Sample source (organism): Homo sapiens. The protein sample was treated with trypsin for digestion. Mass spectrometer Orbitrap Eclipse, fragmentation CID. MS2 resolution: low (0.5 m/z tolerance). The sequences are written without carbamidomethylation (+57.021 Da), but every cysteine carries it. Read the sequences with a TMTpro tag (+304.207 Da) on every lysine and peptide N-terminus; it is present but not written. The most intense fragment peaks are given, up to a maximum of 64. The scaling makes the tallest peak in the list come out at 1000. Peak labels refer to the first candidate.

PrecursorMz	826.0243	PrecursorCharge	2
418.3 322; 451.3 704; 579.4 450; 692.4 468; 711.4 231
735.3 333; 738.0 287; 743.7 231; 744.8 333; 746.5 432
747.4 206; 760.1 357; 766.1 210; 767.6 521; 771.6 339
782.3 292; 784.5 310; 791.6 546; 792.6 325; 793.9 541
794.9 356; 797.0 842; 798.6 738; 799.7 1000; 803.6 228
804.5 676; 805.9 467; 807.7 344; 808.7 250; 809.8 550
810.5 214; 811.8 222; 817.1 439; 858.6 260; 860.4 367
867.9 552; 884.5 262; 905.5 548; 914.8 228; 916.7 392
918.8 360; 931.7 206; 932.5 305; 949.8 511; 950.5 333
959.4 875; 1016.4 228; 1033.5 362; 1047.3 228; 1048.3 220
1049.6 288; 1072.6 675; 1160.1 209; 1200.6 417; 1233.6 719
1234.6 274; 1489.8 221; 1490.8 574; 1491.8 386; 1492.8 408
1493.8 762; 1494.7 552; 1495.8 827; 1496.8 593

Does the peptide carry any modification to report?
No, none to report.

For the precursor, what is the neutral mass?
Neutral mass = 2 × (m/z − 1.00728) = 1650.034 Da.

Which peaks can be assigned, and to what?
* 451.3 = y1 +K
* 579.4 = y2 +Q
* 692.4 = y3 +I
* 791.6 = y4 +V
* 905.5 = y5 +N
* 1033.5 = y6 +Q
* 1233.6 = y8 +SL
* 418.3 = b1 +L
* 746.5 = b4 +SLQ
* 860.4 = b5 +N
* 1072.6 = b7 +VI
* 1200.6 = b8 +Q
* 817.1 = precursor-H2O++
* 747.4 = b4 13C
* 792.6 = y4 13C
* 1234.6 = y8 13C

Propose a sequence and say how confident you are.
#1 LSLQNVIQK - 0.99